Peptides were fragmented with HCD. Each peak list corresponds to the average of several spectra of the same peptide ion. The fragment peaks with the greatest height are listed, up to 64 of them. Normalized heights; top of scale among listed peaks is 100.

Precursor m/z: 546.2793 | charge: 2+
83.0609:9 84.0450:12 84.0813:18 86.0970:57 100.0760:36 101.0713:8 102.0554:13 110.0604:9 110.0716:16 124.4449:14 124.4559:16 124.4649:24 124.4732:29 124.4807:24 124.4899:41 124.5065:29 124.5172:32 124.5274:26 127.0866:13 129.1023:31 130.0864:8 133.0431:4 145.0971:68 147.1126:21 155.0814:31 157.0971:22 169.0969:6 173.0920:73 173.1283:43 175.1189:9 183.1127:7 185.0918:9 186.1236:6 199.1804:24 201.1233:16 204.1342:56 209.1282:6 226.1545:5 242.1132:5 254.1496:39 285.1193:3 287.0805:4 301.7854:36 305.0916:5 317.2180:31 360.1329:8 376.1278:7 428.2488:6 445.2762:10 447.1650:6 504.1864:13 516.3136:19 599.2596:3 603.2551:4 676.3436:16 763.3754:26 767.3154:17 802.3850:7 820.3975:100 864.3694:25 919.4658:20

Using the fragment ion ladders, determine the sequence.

The uncharged mass of the precursor at m/z 546.2793 (2+) is 1090.544 Da.

From the C-terminus, the y series, with water plus one proton (19.018) as its origin:
y1 147.1126: +128.0948 = K
y2 204.1342: +57.0216 = G
y3 317.2180: +113.0838 = L/I
y4 445.2762: +128.0582 = Q
y5 516.3136: +71.0374 = A
y(n) 676.3436: +160.0300 = possibly C + G
y(n) 763.3754: +87.0318 = S
y(n) 820.3975: +57.0221 = G
y(n) 919.4658: +99.0683 = V
Gap between the last y ion and the whole peptide (MH+): 172.09 = possibly A + T

Result: (172.09 Da)VGS(160.0300 Da)AQLGK, incomplete where a mass is shown. I and L are not distinguished.

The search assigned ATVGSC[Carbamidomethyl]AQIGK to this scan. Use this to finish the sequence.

172.09 Da is AT, whose residues add up to 172.085.
160.0300 Da is C[Carbamidomethyl], whose residues add up to 160.031.
Its calculated mass is 1090.544 Da, and the precursor gives 1090.544.

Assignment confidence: almost certain, 99%
Explained peaks: 820.3975 y8, 173.0920 b2, 145.0971 a2, 86.0970 immonium L/I, 204.1342 y2, 173.1283 int. TV-CO, 254.1496 b3-H2O, 317.2180 y3, 155.0814 b2-H2O, 129.1023 y1-H2O, 763.3754 y7, 157.0971 int. VG, 147.1126 y1, 919.4658 y9, 516.3136 y5, 84.0813 immonium K-NH3, 676.3436 y6, 201.1233 int. TV, 84.0450 immonium Q-NH3, 445.2762 y4, 101.0713 immonium Q, 130.0864 y1-NH3, 360.1329 int. C[Carbamidomethyl]AQ, 376.1278 int. GSC[Carbamidomethyl]A, 183.1127 int. TV-H2O, 802.3850 y8-H2O, 186.1236 y2-H2O, 428.2488 y4-NH3, 447.1650 int. SC[Carbamidomethyl]AQ, 305.0916 int. GSC[Carbamidomethyl], 133.0431 immonium C(cam), 287.0805 int. GSC[Carbamidomethyl]-H2O